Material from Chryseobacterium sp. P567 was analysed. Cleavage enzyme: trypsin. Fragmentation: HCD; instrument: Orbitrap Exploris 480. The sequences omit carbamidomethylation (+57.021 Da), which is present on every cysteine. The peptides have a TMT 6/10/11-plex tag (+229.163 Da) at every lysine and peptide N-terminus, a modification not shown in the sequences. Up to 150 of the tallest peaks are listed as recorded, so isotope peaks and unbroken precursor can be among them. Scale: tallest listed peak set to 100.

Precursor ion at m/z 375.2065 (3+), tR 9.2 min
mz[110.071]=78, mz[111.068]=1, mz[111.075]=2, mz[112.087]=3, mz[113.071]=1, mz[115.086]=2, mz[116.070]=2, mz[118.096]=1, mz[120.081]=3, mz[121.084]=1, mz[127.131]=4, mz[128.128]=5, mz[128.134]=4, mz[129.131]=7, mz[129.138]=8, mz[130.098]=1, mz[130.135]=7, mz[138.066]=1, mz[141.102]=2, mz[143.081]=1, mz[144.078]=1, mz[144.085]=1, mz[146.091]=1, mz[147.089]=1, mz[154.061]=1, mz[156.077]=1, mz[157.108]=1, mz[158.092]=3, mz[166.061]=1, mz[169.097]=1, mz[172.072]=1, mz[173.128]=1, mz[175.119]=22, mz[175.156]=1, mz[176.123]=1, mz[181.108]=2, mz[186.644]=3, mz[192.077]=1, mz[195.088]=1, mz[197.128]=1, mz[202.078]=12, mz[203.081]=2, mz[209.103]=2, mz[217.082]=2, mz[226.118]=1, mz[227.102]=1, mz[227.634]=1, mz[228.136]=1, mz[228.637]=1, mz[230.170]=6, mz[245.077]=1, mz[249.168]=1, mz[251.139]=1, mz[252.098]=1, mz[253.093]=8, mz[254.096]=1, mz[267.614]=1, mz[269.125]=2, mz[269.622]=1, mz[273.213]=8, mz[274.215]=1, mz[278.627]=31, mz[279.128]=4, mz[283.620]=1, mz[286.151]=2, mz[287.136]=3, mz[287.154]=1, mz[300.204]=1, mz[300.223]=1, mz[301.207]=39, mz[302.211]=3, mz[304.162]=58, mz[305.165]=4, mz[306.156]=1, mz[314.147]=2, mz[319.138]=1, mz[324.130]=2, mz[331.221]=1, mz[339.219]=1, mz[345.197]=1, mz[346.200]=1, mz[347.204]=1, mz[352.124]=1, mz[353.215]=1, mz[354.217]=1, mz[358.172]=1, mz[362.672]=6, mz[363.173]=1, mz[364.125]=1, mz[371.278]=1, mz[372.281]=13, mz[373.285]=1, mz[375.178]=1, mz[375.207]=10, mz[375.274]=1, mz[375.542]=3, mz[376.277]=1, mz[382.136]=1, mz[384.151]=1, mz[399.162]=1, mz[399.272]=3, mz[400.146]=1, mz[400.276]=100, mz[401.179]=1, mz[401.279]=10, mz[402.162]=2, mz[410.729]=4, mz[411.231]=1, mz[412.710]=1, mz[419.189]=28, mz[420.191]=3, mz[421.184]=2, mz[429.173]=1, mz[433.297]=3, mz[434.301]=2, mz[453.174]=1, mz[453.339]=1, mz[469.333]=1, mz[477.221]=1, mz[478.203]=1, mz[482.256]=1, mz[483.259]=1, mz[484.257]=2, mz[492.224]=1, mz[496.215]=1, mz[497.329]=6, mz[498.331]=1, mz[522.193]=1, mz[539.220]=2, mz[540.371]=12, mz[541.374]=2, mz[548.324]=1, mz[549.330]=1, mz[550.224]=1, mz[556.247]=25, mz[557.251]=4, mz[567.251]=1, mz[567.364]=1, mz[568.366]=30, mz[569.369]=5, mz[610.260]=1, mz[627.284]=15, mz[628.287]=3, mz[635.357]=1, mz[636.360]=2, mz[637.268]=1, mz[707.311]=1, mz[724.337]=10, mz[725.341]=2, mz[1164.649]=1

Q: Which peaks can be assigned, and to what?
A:
ion	m/z
b2	400.276
imm H	110.071
y2	304.162
b1	301.207
y4 2+	278.627
b4	568.366
y3	419.189
y4	556.247
y1	175.119
y5	627.284
a2	372.281
a4	540.371
precursor 3+	375.207
b2 13C	401.279
y6	724.337
HD internal	253.093
a1	273.213
reporter ion	129.138
reporter ion	130.135
reporter ion	129.131
b3	497.329
tag ion	230.170
y6 2+	362.672
reporter ion	128.128
b4 13C	569.369
reporter ion	127.131
y4 2+ 13C	279.128
reporter ion	128.134
y2 13C	305.165
b6 2+	410.729
y4 13C	557.251
y3 13C	420.191
y5 13C	628.287
b1 13C	302.211
y1-NH3	158.092
imm R-NH3	112.087
precursor 3+ 13C	375.542
y2-NH3	287.136
PA-CO internal	141.102
imm H 13C	111.075
AH internal	209.103
y4-NH3	539.220
y2-H2O	286.151
y3-NH3	402.162
y6 13C	725.341
a4 13C	541.374
AH-CO internal	181.108
y5 2+	314.147
AHD internal	324.130
DE-CO internal	217.082
PAHD internal	421.184
b5 2+	353.215
DE internal	245.077
y6 2+ 13C	363.173
a2 13C	373.285
HDE-H2O internal	364.125
y1 13C	176.123
PA internal	169.097
y1-H2O	157.108
HDE internal	382.136
b6 2+ 13C	411.231
HD internal 13C	254.096
b3 13C	498.331
y4-H2O 2+	269.622
y5-NH3	610.260
y6-NH3	707.311
AHDE internal	453.174
y3-H2O	401.179
PAH internal	306.156
PAHDE internal	550.224
a3	469.333
VP internal	197.128
a1 13C	274.215
y2-H2O 13C	287.154

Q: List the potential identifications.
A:
#1 AVPAHDER (prob. 99%)

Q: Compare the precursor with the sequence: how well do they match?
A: Referenced to the computed m/z of 375.2068, the error is -0.7 ppm.

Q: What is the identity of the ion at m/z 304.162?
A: Ion y2 is the peak at m/z 304.162: the last 2 residues (ER), charge 1+.

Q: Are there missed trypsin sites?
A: No, none.

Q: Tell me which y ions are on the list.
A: y1, y2, y3, y4, y5 and y6.